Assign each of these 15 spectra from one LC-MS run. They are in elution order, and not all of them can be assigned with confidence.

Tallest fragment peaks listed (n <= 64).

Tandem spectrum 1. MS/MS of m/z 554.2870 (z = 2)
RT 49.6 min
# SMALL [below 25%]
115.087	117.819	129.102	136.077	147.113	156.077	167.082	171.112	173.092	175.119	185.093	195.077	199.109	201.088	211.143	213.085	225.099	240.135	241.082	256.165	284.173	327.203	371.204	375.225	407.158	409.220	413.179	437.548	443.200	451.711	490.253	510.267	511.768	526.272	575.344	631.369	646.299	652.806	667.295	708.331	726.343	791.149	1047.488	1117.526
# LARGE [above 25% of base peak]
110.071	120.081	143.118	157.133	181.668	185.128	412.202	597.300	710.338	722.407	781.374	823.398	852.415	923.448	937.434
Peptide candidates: no confident match

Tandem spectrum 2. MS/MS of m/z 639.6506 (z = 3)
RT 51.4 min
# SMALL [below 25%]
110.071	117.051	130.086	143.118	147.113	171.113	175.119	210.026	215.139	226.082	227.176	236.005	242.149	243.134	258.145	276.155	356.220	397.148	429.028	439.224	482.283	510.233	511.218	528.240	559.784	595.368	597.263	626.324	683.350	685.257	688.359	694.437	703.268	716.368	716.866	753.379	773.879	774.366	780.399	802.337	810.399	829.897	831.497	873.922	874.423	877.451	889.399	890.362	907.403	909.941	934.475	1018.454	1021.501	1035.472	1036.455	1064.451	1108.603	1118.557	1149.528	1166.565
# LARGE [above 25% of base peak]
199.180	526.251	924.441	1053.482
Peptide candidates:
1) VAAEN[Deamidated]GHENYHVLGLHR (90%)
Residues the ladder does not order: V1-A2, G6-E8, N9-Y10, G14-H16
Labelled peaks: 595.368 = y5, 773.879 = y13^2, 874.423 = y15^2 iso1, 175.119 = y1, 716.866 = y12^2 iso1, 171.113 = b2, 482.283 = y4, 873.922 = y15^2, 143.118 = a2, 716.368 = y12^2, 831.497 = y7, 242.149 = b3, 829.897 = y14-NH3^2, 694.437 = y6, 110.071 = imm(H), 1108.603 = y9

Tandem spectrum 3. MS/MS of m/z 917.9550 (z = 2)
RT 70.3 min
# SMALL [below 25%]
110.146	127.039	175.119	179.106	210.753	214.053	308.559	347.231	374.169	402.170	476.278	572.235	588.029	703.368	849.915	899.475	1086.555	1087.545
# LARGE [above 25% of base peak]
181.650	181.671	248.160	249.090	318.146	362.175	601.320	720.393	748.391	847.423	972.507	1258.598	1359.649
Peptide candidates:
1) TM[Oxidation]LLTGDNPESAAAVATR picked at isotope +1 (90%)
Residues the ladder does not order: T1-M2, G6-D7, P9-T17
Labelled peaks: 972.507 = y10, 1258.598 = y13, 362.175 = b3, 1359.649 = y14, 249.090 = b2, 175.119 = y1, 1086.555 = y11

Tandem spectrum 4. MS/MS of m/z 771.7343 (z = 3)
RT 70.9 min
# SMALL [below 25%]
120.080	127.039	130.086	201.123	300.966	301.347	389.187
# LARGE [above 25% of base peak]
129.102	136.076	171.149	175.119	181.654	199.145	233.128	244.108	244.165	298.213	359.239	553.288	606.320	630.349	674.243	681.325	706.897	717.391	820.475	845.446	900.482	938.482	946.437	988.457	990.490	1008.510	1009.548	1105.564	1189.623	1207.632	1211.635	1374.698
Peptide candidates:
1) VVVVSTTHDPATPYQSGVDLAR picked at isotope +1 (90%)
Residues the ladder does not order: V4-D9, P10-T12, G17-D19, L20-A21
Labelled peaks: 1105.564 = y10, 717.391 = y7, 845.446 = y8, 171.149 = a2, 1008.510 = y9, 553.288 = y10^2, 1207.632 = b12, 199.145 = b2, 938.482 = b9, 175.119 = y1, 1189.623 = b12-H2O, 990.490 = y9-H2O, 630.349 = y6, 1374.698 = y13, 359.239 = y3, 298.213 = b3, 136.076 = imm(Y)

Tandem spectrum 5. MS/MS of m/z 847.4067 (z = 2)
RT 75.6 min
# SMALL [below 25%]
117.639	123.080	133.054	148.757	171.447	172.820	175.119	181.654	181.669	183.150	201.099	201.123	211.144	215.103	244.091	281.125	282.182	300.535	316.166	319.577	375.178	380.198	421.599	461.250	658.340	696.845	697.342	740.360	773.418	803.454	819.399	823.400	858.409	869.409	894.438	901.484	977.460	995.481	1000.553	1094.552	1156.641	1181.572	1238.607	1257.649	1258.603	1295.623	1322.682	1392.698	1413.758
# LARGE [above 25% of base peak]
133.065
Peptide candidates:
1) VDSPGGSVTASETIW[Dioxidation]R (85%)
2) none of these (15%)
Residues the ladder does not order: V1-D2, S11-W15
Labelled peaks: 995.481 = y8, 375.178 = y2-H2O, 697.342 = y13^2 iso1, 696.845 = y13^2, 175.119 = y1, 894.438 = y7, 823.400 = y6, 1181.572 = y10, 1094.552 = y9, 1238.607 = y11, 1295.623 = y12, 740.360 = y14^2, 215.103 = b2

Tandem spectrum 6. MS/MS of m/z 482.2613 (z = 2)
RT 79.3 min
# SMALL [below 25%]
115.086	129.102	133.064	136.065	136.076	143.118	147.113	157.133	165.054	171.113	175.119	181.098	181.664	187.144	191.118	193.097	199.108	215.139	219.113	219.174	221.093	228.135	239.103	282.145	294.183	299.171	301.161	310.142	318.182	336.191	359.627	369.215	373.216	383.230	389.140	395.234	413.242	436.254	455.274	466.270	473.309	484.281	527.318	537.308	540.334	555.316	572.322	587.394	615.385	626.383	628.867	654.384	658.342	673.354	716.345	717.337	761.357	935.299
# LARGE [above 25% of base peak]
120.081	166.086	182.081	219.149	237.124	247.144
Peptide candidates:
1) TPTIAAVAGY (99%)
Residues the ladder does not order: T1-P2, T3-I4
Labelled peaks: 182.081 = y1, 136.076 = imm(Y), 239.103 = y2, 555.316 = b6, 537.308 = b6-H2O, 654.384 = b7, 171.113 = a2, 199.108 = b2, 383.230 = internal PTIA, 527.318 = a6, 484.281 = b5, 413.242 = b4, 466.270 = b5-H2O, 299.171 = internal AVAG, 221.093 = y2-H2O, 310.142 = y3, 228.135 = internal VAG, 282.145 = b3-H2O, 395.234 = b4-H2O, 181.098 = b2-H2O

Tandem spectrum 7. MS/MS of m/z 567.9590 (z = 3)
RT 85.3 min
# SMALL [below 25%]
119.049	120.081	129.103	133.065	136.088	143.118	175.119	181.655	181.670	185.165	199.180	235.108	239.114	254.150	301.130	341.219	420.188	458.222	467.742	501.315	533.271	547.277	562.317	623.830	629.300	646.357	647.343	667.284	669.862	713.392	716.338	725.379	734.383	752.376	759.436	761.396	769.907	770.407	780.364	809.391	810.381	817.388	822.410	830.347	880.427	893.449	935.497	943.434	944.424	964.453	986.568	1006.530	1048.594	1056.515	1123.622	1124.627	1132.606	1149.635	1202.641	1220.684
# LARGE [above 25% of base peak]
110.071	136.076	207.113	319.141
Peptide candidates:
1) YAESQHGGILLITHY (99%)
Residues the ladder does not order: S4-Q5, H14-Y15
Labelled peaks: 136.076 = imm(Y), 207.113 = a2, 319.141 = y2, 110.071 = imm(H), 420.188 = y3, 770.407 = y14^2 iso1, 769.907 = y14^2, 235.108 = b2, 734.383 = y13^2, 986.568 = y9, 533.271 = y4, 646.357 = y5, 725.379 = y13-H2O^2, 239.114 = internal TH, 669.862 = y12^2, 562.317 = y10^2, 943.434 = b9, 830.347 = b8, 759.436 = y6, 761.396 = y14-NH3^2, 301.130 = y2-H2O, 1124.627 = y10 iso1, 1123.622 = y10, 1056.515 = b10, 341.219 = internal GGIL

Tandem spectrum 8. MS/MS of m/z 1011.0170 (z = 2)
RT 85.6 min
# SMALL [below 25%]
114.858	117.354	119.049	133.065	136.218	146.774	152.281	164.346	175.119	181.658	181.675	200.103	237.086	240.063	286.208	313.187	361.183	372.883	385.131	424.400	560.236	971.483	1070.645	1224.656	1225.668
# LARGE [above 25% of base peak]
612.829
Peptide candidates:
1) AQLVGPDDPRPWLVDGER picked at isotope +1 (90%)
Residues the ladder does not order: A1-Q2, V4-D8, P9-D15, G16-E17
Labelled peaks: 612.829 = y10^2, 361.183 = y3, 1225.668 = y10 iso1, 1224.656 = y10, 313.187 = b3, 175.119 = y1, 200.103 = b2

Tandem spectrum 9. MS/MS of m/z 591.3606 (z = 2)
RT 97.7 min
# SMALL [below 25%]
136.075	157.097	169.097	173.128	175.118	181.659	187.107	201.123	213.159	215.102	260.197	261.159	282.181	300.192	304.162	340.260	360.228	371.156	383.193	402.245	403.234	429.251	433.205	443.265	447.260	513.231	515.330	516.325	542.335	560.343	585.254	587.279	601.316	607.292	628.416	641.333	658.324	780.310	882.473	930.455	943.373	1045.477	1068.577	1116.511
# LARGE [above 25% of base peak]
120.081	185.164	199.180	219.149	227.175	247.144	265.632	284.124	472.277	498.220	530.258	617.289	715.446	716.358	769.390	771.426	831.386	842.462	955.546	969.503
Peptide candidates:
1) LLLAGLEPDLK (99%)
Residues the ladder does not order: G5-L6, P8-D9, L10-K11
Labelled peaks: 199.180 = a2, 472.277 = y4, 227.175 = b2, 842.462 = y8, 771.426 = y7, 955.546 = y9, 260.197 = y2, 601.316 = y5, 340.260 = b3

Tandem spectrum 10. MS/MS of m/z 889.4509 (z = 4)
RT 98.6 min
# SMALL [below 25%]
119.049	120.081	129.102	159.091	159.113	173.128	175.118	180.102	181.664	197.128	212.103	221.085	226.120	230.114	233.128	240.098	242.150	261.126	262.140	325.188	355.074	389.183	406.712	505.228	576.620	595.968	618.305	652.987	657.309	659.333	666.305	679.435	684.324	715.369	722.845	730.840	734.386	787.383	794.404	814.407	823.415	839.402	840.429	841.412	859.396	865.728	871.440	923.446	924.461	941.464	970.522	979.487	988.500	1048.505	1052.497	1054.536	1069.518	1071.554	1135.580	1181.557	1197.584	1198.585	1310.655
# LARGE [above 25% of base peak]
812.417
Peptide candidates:
1) IM[Oxidation]AGLDKPNNGDAFLATGATVGILQQEPPLNEDK picked at isotope +1 (90%)
Residues the ladder does not order: I1-M2, A3-G4, L5-A13, A16-I23, N31-E32, D33-K34
Labelled peaks: 812.417 = y7, 389.183 = b4, 233.128 = a2, 261.126 = b2, 1052.497 = y9-NH3, 814.407 = b16-NH3^2, 715.369 = y6, 505.228 = y4, 923.446 = y8-H2O, 1069.518 = y9, 657.309 = b13^2, 1198.585 = y10 iso1, 1310.655 = y11, 979.487 = b20-NH3^2, 941.464 = y8, 212.103 = internal PN, 794.404 = y7-H2O, 120.081 = imm(F), 787.383 = b15^2, 262.140 = y2, 730.840 = b14^2, 1197.584 = y10, 242.150 = internal LQ, 406.712 = y7^2, 129.102 = y1-H2O, 230.114 = internal ATG, 618.305 = y5, 325.188 = b4-CH4SO, 197.128 = b2-CH4SO

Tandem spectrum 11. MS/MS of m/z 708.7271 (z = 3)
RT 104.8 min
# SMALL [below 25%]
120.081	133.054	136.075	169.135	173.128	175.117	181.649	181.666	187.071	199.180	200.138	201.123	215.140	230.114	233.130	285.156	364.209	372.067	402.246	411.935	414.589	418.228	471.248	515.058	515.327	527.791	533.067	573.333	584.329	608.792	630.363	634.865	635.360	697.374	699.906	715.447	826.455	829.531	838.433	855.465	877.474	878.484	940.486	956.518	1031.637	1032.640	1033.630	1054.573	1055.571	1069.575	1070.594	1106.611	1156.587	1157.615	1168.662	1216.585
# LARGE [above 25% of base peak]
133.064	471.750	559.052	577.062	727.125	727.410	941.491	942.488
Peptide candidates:
1) M[Oxidation]LRPGGVVDLLTQPGGLLDR picked at isotope +1 (90%)
Residues the ladder does not order: M1-V8, G16-D19
Labelled peaks: 727.410 = y7, 942.488 = b9 iso1, 941.491 = b9, 471.750 = b9^2 iso1, 471.248 = b9^2, 956.518 = y9, 1055.571 = b10 iso1, 1054.573 = b10, 364.209 = y7^2, 175.117 = y1, 855.465 = y8, 527.791 = b10^2, 630.363 = y6, 826.455 = b8, 233.130 = a2, 838.433 = y8-NH3, 584.329 = b11^2, 573.333 = y5, 634.865 = b12^2

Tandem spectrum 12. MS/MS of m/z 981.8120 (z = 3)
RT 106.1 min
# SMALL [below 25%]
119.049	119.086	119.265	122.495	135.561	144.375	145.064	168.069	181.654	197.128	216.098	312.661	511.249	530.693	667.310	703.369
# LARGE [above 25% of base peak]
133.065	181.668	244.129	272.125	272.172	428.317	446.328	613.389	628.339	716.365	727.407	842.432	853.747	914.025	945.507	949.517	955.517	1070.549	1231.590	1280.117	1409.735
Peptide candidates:
1) DGVIPPTLNYETPDPEIDLDVVAGEPR + a sodium ion in place of a proton (+21.982 Da) (site open) (40%)
2) none of these (60%)
Labelled peaks: 1280.117 = y23^2, 272.125 = b3, 272.172 = y2, 1231.590 = y22^2, 1070.549 = b10, 716.365 = y13^2, 842.432 = y8, 244.129 = a3, 727.407 = y7, 628.339 = y6, 955.517 = y9

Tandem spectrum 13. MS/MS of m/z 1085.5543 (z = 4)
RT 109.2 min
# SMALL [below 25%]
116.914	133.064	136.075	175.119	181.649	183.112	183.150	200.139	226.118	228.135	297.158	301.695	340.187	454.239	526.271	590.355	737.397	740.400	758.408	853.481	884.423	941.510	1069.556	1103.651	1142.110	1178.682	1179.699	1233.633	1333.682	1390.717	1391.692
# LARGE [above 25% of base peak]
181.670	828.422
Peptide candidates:
1) QVSVEGEPKPLPNPFIVAATQNPIEYEGTYQLPEAQLDR picked at isotope +1 (55%)
2) none of these (45%)
Labelled peaks: 828.422 = y7, 941.510 = y8, 1069.556 = y9, 340.187 = internal PIE, 1390.717 = y12, 297.158 = b3-H2O, 200.139 = a2, 1333.682 = y11, 175.119 = y1, 228.135 = b2, 526.271 = b10^2, 136.075 = imm(Y)

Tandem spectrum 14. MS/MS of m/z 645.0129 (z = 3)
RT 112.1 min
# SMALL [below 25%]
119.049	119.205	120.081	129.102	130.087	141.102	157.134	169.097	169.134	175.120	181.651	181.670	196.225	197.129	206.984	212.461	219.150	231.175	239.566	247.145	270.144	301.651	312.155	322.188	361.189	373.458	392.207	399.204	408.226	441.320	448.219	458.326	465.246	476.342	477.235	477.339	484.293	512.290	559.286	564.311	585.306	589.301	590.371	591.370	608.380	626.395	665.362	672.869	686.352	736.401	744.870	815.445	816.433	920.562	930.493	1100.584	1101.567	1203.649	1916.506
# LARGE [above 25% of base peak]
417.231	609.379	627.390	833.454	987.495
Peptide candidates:
1) VFNLDPPFGIPATVW[Trp->Kynurenin]QK (85%)
2) none of these (15%)
Residues the ladder does not order: V1-F2, L4-D5, P7-G9, W15-K17
Labelled peaks: 833.454 = y7, 987.495 = b9, 417.231 = y7^2, 736.401 = y6, 665.362 = y5, 120.081 = imm(F), 399.204 = internal PPFG, 512.290 = internal PPFGI, 1100.584 = b10, 672.869 = y12^2, 408.226 = y7-H2O^2, 686.352 = b6, 448.219 = y3-NH3, 141.102 = internal PA-CO, 169.097 = internal PA, 465.246 = y3, 219.150 = a2, 559.286 = internal PATVW[Trp->Kynurenin], 589.301 = b5, 816.433 = y7-NH3, 270.144 = internal PAT, 361.189 = b3, 815.445 = y7-H2O, 247.145 = b2, 564.311 = y4, 130.087 = y1-NH3, 129.102 = y1-H2O

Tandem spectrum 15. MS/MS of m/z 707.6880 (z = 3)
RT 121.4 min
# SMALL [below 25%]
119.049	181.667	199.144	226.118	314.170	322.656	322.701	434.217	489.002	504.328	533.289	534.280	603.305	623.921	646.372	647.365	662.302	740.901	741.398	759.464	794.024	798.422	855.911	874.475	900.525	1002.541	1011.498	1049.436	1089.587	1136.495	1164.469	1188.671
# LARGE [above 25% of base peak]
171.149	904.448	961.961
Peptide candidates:
1) VVDPDDIETLQDLIVGAMR and a sodium ion in place of a proton (+21.982 Da), position not fixed by the fragments (90%)
Labelled peaks: 904.448 = y16^2, 961.961 = y17^2, 171.149 = a2, 533.289 = y5, 434.217 = y4, 646.372 = y6, 741.398 = y13^2 iso1, 199.144 = b2, 314.170 = b3, 874.475 = y8, 740.901 = y13^2, 1011.498 = y18^2, 855.911 = y15^2, 759.464 = y7, 1002.541 = y9, 798.422 = y14^2, 603.305 = y16^3

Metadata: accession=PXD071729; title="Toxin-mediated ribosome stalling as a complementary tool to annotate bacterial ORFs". Species: Mycobacterium tuberculosis H37Rv. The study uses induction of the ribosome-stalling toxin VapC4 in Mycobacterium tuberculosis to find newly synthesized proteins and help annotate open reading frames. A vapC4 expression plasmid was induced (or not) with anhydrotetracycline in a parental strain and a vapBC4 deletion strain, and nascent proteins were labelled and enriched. Enzyme used for proteolysis: trypsin. The mass spectrometer was Orbitrap Eclipse.